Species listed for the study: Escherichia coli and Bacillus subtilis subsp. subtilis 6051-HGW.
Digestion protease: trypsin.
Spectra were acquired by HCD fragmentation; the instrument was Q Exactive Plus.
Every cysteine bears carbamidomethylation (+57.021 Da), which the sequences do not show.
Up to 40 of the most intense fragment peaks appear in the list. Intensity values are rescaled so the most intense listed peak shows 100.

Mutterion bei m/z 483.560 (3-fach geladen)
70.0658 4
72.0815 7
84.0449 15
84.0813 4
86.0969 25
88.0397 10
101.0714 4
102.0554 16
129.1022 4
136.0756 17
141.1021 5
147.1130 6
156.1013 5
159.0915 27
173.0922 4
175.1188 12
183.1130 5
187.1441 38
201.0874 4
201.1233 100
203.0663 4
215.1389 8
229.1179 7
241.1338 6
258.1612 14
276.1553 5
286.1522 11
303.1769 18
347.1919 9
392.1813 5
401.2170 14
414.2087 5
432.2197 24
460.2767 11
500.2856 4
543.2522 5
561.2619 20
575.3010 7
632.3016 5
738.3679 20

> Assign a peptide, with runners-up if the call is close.
TLWVSDDAEEQR
Estimated probability: 0.99
Also possible: -

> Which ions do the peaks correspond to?
y1 175.1188
y2 303.1769
y3 432.2197
y4 561.2619
y5 632.3016
b2 215.1389
b3 401.2170
b4 500.2856
y2-NH3 286.1522
y3-H2O 414.2087
y4-H2O 543.2522
a2 187.1441
internal-AE-CO 173.0922
internal-AE 201.0874
internal-SD 203.0663
immonium V 72.0815
immonium E-H2O 84.0449
immonium L/I 86.0969
immonium D 88.0397
immonium Q 101.0714
immonium E 102.0554
immonium W 159.0915
Likely co-fragmented peptide: DIYDIAEK (2+), giving y1 147.1130, b2 229.1179, y2 276.1553, y3 347.1919, b3 392.1813, y4 460.2767, y5 575.3010, y6 738.3679